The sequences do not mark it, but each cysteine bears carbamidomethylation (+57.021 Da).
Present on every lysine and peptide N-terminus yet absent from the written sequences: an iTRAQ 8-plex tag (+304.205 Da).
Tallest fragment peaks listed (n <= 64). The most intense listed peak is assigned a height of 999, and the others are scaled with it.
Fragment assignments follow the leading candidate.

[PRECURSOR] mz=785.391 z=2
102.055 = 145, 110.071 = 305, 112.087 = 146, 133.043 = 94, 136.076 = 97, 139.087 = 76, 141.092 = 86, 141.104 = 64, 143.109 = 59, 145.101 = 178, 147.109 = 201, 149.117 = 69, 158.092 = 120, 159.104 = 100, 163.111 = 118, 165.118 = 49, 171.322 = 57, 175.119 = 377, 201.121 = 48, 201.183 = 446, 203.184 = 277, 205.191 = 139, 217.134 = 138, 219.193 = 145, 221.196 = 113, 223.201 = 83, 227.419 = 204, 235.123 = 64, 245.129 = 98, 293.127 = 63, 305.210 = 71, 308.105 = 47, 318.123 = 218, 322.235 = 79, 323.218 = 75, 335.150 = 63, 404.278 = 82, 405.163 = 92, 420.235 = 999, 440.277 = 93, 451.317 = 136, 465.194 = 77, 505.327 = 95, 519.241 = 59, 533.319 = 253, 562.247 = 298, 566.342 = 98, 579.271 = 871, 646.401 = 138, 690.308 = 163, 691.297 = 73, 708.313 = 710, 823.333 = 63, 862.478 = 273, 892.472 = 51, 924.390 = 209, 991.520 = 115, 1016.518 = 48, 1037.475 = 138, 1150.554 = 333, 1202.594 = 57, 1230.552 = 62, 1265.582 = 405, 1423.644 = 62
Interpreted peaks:
175.119 y1+ +R
335.150 y2+ +C
579.271 y4+ +PF
708.313 y5+ +E
823.333 y6+ +D
924.390 y7+ +T
1037.475 y8+ +L
519.241 y8++
1150.554 y9+ +L
420.235 b1+ +D
533.319 b2+ +L
646.401 b3+ +L
862.478 b5+ +TD
991.520 b6+ +E
158.092 y1-NH3+
318.123 y2-NH3+
465.194 y3-NH3+
562.247 y4-NH3+
690.308 y5-H2O+
691.297 y5-NH3+
505.327 a2+
217.134 int. PF-CO
245.129 int. PF
308.105 int. FC
102.055 immonium E
112.087 immonium R-NH3
133.043 immonium C(cam)
305.210 intact tag
Sequences that fit:
#1 DLLTDEPFCR (99%)
Elemental formula: C61[13C]7H108N17[15N]O22S; Explained intensity: 59%; Backbone bonds with an ion: 8 of 9; Precursor neutral mass: 1568.767 Da; Residues whose order the peaks leave open: P7-F8

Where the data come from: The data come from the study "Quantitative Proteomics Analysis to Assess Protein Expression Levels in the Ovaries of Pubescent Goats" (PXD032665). The sample is from Capra hircus. Experimental condition: strain: Anhui white goat; material: ovary; itraq mix: prepubertal and pubertal ovaries. Proteins were digested with trypsin. Instrument of acquisition: Q Exactive HF.